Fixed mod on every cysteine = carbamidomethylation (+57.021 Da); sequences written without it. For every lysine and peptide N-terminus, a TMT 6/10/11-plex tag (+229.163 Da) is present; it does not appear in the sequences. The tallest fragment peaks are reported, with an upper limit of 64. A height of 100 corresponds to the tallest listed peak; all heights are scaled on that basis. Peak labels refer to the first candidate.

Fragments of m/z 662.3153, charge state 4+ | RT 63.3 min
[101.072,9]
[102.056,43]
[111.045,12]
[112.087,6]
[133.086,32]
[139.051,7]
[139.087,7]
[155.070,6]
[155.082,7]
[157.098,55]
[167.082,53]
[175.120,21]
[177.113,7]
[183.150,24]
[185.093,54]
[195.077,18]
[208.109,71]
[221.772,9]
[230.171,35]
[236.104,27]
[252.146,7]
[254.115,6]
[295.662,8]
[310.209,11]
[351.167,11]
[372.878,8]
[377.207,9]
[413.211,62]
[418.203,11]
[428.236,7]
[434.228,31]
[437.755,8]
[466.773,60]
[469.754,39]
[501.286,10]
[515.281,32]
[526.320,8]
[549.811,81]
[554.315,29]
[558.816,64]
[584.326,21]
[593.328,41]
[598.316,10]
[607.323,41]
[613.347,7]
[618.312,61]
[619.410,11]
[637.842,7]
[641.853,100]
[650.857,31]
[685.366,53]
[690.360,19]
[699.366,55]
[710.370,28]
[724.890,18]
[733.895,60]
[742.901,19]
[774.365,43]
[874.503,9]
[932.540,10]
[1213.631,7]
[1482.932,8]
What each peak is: 175.120 [y1 +R], 619.410 [y3 +SK], 310.209 [y3^2+], 932.540 [y6 +PTD], 466.773 [y6^2+], 558.816 [y8^2+ +PS], 372.878 [y8^3+], 377.207 [b1 +M(ox)], 434.228 [b2 +G], 618.312 [b4 +PS], 501.286 [y7-H2O^2+], 549.811 [y8-H2O^2+], 593.328 [y9-H3PO4^2+], 641.853 [y10-H3PO4^2+], 685.366 [y11-H3PO4^2+], 733.895 [y12-H3PO4^2+], 554.315 [b4-CH4SO], 774.365 [b6-H3PO4], 155.082 [int GP], 157.098 [int PS-CO], 167.082 [int PS-H2O], 185.093 [int PS], 112.087 [R-NH3 immonium], 230.171 [cleaved tag]
Match: M(ox)GPSSS(ph)PIPSPS(ph)PSPTDSKR (moderate); alternatively M(ox)GPSS(ph)SPIPSPS(ph)PSPTDSKR (very weak); alternatively M(ox)GPSSS(ph)PIPS(ph)PSPSPTDSKR (very weak)
Source protein: Protein kinase C gamma type (Prkcg, P63318)
Taxon: Mus musculus

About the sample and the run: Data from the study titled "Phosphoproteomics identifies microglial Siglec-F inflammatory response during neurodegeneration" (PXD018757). The sample analysed here came from Mus musculus. Conditions of this sample: method: TMT labelled, phosphopeptide enrichment, LC-MS/MS. Protein cleavage by trypsin. Ions fragmented via HCD.